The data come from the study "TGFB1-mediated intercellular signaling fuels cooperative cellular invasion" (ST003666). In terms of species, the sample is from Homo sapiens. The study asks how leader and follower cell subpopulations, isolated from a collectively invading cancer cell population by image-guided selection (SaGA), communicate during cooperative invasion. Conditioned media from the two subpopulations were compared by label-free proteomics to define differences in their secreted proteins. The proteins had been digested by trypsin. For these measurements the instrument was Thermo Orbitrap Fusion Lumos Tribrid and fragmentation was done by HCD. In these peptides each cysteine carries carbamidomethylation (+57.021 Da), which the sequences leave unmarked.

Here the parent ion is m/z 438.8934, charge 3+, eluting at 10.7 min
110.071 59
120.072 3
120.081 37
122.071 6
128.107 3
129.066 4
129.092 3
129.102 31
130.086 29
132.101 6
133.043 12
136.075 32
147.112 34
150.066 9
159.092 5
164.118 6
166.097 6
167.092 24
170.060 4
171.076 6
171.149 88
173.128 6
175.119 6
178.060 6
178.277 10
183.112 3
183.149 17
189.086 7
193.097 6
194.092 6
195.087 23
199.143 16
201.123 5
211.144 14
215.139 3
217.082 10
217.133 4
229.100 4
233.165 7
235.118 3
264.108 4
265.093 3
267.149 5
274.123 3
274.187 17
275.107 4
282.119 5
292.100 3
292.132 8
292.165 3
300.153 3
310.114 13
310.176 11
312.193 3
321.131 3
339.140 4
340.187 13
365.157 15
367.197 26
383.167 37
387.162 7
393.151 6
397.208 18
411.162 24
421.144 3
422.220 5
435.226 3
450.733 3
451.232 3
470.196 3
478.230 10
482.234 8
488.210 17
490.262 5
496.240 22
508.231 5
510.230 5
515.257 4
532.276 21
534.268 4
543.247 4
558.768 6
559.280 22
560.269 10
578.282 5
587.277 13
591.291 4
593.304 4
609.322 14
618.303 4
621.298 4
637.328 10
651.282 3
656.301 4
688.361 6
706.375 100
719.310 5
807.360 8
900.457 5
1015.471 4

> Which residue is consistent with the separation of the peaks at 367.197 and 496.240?
The spacing comes out at 129.043. That corresponds to glutamate (E), residue mass 129.043.

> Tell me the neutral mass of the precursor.
The neutral mass is 1313.658 Da, from (m/z − 1.00728) × 3.

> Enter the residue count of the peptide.
A total of 12 residues.

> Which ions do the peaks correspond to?
147.112 y1 +K; 310.176 y2 +Y; 367.197 y3 +G; 496.240 y4 +E; 609.322 y5 +L; 706.375 y6 +P; 422.220 y7^2 +H; 900.457 y8 +G; 450.733 y8^2; 558.768 y10^2 +TD; 199.143 b2 +VV; 129.102 y1-H2O; 130.086 y1-NH3; 292.165 y2-H2O; 478.230 y4-H2O; 688.361 y6-H2O; 397.208 b4-H2O; 591.291 b6-H2O; 171.149 a2; 167.092 int. GH-CO; 173.128 int. VT-CO; 183.112 int. VT-H2O; 183.149 int. PL-CO; 189.086 int. TD-CO; 195.087 int. GH; 201.123 int. VT; 211.144 int. PL; 217.082 int. TD; 235.118 int. HP; 300.153 int. LEG; 310.114 int. DGH; 340.187 int. PLE; 411.162 int. TDGH; 560.269 int. PLEGY; 110.071 Imm-H; 136.075 Imm-Y; 451.232 y8^2 13C

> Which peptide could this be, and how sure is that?
* VVTDGHPLEGYK	0.99